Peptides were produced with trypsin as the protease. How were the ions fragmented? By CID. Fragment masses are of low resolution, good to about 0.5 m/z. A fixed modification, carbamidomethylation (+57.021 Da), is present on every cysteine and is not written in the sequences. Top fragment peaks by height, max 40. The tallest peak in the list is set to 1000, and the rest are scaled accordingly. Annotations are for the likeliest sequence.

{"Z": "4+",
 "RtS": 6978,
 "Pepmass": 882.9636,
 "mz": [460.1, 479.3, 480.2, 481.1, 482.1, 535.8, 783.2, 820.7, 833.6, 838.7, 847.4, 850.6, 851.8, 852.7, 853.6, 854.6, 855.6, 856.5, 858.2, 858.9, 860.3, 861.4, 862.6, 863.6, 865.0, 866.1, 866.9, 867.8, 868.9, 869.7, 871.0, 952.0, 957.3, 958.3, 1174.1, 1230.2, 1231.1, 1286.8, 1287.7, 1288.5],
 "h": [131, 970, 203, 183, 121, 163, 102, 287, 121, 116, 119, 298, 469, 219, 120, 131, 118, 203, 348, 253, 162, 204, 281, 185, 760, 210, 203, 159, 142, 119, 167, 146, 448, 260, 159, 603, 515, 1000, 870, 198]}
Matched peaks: nothing assigned
Best hit: unassigned